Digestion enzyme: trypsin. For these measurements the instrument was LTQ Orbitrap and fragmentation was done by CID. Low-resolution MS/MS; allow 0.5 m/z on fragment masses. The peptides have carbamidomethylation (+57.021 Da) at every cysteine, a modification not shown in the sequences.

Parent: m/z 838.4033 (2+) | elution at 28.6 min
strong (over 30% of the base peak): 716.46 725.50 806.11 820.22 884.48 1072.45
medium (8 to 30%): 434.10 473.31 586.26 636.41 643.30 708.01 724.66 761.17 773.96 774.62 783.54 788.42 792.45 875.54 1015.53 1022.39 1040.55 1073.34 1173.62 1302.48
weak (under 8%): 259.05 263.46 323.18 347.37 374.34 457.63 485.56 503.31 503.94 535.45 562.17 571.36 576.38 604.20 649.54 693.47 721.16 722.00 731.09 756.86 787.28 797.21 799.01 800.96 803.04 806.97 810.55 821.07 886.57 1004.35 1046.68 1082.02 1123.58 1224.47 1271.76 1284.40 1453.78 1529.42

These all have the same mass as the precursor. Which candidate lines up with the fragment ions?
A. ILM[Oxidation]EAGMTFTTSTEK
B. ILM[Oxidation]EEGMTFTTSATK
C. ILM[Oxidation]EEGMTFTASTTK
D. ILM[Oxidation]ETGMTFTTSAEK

D, namely ILM[Oxidation]ETGMTFTTSAEK. Matched b and y ions: 7 for A, 7 for B, 7 for C and 17 for D.

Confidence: firm, 99%
Peak annotations: y3 at 347.37, b3 at 374.34, y4 or y8-18(2+) at 434.10, b4 at 503.31, y5 at 535.45, a5 at 576.38, b5-18 at 586.26, y6 at 636.41, b6-18 at 643.30, y13-18(2+) at 716.46, y13(2+) at 725.50, y7 at 783.54, b7 at 792.45, b8-18 at 875.54, y8 at 884.48, y9 at 1015.53, b9-18 at 1022.39, b9 at 1040.55, y10 at 1072.45, y10 isotope at 1073.34, b10-18 at 1123.58, y11 at 1173.62, y12 at 1302.48